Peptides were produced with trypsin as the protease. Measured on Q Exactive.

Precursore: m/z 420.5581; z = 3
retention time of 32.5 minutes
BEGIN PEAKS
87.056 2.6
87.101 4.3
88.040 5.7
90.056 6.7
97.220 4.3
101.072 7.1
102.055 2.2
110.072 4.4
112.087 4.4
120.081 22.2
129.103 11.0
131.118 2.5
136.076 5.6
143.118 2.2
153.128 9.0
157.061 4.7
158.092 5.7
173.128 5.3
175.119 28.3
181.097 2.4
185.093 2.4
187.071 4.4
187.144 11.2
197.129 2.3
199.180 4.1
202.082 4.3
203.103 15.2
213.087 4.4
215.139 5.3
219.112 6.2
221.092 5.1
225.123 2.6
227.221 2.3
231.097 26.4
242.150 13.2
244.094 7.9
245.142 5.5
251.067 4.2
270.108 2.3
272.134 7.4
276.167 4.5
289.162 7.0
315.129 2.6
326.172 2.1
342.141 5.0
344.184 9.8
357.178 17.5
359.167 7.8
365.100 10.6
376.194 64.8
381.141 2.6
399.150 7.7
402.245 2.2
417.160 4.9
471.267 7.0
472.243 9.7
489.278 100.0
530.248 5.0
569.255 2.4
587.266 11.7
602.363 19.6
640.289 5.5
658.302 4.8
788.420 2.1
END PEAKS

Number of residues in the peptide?
Peptide length = 11 residues.

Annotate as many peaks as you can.
175.119	y(1)
289.162	y(2)
376.194	y(3)
489.278	y(4)
245.142	y(4)^2+
602.363	y(5)
788.420	y(7)
231.097	b(2)
344.184	b(3)
472.243	b(4)
587.266	b(5)
658.302	b(6)
158.092	y(1)-NH3
272.134	y(2)-NH3
359.167	y(3)-NH3
471.267	y(4)-H2O
213.087	b(2)-H2O
326.172	b(3)-H2O
569.255	b(5)-H2O
640.289	b(6)-H2O
203.103	a(2)
187.071	internal DA
202.082	internal SN
242.150	internal LQ
244.094	internal QD
315.129	internal QDA
357.178	internal LQD
87.056	Imm-N
88.040	Imm-D
101.072	Imm-Q
102.055	Imm-E
112.087	Imm-R-NH3

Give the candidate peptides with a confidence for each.
1. TELQDAILSNR - 99%

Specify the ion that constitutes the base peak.
The identity of the m/z 489.278 peak is y(4): the last 4 residues (LSNR), charge 1+.

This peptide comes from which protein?
Penicillin acylase family protein (MXAN_2906, Q1D8A6), residues 556 to 566.